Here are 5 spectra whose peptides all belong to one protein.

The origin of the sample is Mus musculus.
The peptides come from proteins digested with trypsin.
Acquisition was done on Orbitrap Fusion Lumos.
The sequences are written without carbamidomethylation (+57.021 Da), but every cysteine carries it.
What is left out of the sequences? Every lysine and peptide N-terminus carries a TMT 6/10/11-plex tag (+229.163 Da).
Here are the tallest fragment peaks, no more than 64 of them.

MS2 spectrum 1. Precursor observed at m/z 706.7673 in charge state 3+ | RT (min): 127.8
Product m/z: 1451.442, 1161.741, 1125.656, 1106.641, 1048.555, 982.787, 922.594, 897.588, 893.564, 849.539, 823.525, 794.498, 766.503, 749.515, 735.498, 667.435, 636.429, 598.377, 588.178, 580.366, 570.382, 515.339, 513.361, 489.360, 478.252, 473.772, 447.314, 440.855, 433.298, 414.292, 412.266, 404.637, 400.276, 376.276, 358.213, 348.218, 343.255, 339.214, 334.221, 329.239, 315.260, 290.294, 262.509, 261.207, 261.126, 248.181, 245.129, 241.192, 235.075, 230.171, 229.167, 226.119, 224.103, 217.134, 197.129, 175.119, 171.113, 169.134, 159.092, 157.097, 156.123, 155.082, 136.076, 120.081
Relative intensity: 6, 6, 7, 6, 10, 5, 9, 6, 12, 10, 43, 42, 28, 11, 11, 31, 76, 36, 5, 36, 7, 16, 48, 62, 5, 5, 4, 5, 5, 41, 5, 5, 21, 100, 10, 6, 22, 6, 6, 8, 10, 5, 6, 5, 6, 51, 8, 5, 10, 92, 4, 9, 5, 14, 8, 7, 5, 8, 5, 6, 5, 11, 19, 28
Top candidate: VALPGVGVSM(+15.99)LNVFLK
Certainty: firm
Labelled peaks: imm(F) = 120.081, PG internal = 155.082, GV internal = 157.097, cleaved tag = 230.171, SM(+15.99) internal = 235.075, M(+15.99)L internal = 261.126, b_1 = 329.239, y_1 = 376.276, b_2 = 400.276, y_2 = 489.360, b_3 = 513.361, y_3 = 636.429, b_5 = 667.435, y_4 = 735.498, b_6 = 766.503, b_7 = 823.525, y_5 = 849.539, b_8 = 922.594

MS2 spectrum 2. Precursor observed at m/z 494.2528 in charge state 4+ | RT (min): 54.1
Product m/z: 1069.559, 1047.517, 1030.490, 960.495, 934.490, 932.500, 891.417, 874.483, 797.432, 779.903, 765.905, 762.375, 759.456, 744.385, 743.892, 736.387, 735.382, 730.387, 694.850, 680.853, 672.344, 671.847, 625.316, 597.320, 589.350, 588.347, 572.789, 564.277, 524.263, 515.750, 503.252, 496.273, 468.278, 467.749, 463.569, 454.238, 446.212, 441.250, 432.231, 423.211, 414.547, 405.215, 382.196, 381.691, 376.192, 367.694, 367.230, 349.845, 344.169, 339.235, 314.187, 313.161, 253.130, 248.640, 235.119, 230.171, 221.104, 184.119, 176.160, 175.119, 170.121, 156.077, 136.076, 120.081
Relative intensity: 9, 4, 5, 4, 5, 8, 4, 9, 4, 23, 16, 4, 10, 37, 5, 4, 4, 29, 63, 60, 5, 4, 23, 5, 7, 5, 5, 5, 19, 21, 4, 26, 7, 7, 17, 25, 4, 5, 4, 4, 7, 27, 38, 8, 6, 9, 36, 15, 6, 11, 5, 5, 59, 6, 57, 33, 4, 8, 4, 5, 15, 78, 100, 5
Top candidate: HEEHERPPFVAYPH
Certainty: firm
Labelled peaks: imm(F) = 120.081, imm(Y) = 136.076, y_1 = 156.077, b_1²⁺ = 184.119, cleaved tag = 230.171, y_2-H2O = 235.119, b_2²⁺ = 248.640, y_2 = 253.130, b_3²⁺ = 313.161, a_1 = 339.235, b_6³⁺ = 349.845, b_1 = 367.230, b_4²⁺ = 381.691, b_7³⁺ = 382.196, b_8³⁺ = 414.547, HER internal = 423.211, PPFV internal = 441.250, b_5²⁺ = 446.212, b_9³⁺ = 463.569, a_2 = 468.278, b_2 = 496.273, b_6-NH3²⁺ = 515.750, b_6²⁺ = 524.263, b_7-NH3²⁺ = 564.277, b_7²⁺ = 572.789, a_3 = 597.320, b_3 = 625.316, b_9²⁺ = 694.850, b_10-H2O²⁺ = 735.382, b_10²⁺ = 744.385, b_4 = 762.375, b_11²⁺ = 779.903, b_5 = 891.417, b_6-NH3 = 1030.490, b_6 = 1047.517

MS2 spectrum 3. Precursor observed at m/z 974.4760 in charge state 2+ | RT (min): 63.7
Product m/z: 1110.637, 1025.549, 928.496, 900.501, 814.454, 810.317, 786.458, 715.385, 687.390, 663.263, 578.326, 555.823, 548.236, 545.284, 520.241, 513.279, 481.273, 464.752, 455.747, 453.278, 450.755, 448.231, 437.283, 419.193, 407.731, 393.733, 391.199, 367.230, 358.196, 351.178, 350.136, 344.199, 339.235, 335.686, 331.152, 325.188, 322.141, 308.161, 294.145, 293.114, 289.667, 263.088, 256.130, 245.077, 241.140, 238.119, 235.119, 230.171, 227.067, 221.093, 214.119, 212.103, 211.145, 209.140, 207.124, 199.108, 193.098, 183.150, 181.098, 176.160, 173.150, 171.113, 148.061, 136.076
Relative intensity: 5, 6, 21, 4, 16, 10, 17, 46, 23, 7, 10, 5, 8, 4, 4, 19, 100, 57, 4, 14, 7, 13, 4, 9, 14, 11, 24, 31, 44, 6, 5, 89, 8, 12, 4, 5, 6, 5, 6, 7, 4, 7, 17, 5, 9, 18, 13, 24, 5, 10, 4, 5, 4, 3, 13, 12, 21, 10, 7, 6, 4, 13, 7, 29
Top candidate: HNPHVNPLPTGYEDE
Certainty: firm
Labelled peaks: imm(Y) = 136.076, y_1 = 148.061, cleaved tag = 230.171, PTG-H2O internal = 238.119, y_2-H2O = 245.077, PTG internal = 256.130, y_2 = 263.088, TGY internal = 322.141, NPL internal = 325.188, a_1 = 339.235, GYE internal = 350.136, HVN internal = 351.178, b_1 = 367.230, PTGY internal = 419.193, NPHV internal = 448.231, a_2 = 453.278, b_2 = 481.273, b_7²⁺ = 513.279, PHVNP internal = 545.284, PTGYE internal = 548.236, b_3 = 578.326, PTGYED internal = 663.263, a_4 = 687.390, b_4 = 715.385, a_5 = 786.458, y_7 = 810.317, b_5 = 814.454, a_6 = 900.501, b_6 = 928.496, b_7 = 1025.549

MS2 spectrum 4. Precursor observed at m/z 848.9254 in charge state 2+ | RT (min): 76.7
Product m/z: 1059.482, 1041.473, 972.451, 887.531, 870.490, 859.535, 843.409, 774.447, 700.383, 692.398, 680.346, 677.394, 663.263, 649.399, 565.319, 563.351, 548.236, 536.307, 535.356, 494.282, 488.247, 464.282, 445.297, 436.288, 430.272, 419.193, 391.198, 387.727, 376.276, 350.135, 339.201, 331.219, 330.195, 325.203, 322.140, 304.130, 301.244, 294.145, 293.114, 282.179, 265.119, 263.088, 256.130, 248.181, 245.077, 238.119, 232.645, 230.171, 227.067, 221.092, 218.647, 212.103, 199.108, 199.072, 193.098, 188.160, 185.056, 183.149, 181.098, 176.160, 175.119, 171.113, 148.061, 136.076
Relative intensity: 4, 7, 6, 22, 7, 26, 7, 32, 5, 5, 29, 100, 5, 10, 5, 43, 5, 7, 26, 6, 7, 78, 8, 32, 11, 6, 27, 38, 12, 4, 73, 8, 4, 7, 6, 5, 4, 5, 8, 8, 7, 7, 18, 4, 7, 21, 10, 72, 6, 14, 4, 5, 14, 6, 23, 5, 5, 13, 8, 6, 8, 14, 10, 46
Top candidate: PHVNPLPTGYEDE
Certainty: firm
Labelled peaks: imm(Y) = 136.076, y_1 = 148.061, cleaved tag = 230.171, PTG-H2O internal = 238.119, y_2-H2O = 245.077, PTG internal = 256.130, y_2 = 263.088, TGY-H2O internal = 304.130, TGY internal = 322.140, GYE internal = 350.135, PTGY internal = 419.193, a_2 = 436.288, b_2 = 464.282, a_3 = 535.356, PTGYE internal = 548.236, b_3 = 563.351, a_4 = 649.399, PTGYED internal = 663.263, b_4 = 677.394, b_5 = 774.447, a_6 = 859.535, b_6 = 887.531

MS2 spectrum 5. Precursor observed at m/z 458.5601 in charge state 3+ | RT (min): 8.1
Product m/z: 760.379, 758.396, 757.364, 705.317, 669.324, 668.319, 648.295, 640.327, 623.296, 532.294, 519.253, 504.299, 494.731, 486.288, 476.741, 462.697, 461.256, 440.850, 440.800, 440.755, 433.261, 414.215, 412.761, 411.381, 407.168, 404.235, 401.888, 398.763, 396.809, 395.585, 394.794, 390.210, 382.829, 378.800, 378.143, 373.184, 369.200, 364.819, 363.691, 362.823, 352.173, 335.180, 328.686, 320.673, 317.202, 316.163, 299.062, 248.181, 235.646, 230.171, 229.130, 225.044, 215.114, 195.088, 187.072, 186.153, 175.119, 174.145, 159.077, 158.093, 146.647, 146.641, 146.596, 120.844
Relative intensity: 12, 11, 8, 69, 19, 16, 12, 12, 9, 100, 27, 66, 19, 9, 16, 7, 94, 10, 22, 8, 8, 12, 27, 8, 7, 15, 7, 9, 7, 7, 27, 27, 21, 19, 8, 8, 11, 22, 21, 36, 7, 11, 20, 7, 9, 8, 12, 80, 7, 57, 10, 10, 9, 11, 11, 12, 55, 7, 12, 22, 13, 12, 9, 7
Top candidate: SSGAHGEEGSAR
Certainty: firm
Labelled peaks: y_1-NH3 = 158.093, y_1 = 175.119, y_2-NH3 = 229.130, cleaved tag = 230.171, y_3-NH3 = 316.163, b_1 = 317.202, b_5²⁺ = 335.180, b_6²⁺ = 363.691, y_4-NH3 = 373.184, y_4 = 390.210, b_2 = 404.235, a_3 = 433.261, b_3 = 461.256, a_4 = 504.299, y_5 = 519.253, b_4 = 532.294, y_6 = 648.295, y_7 = 705.317

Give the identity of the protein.
Cytochrome c oxidase subunit 6A1, mitochondrial (Cox6a1, P43024).

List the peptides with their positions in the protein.
SSGAHGEEGSAR (27-38), VALPGVGVSMLNVFLK (47-62), HEEHERPPFVAYPH (65-78), HNPHVNPLPTGYEDE (97-111), PHVNPLPTGYEDE (99-111).

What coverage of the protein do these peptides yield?
covered=57; length=111 residues; coverage=51%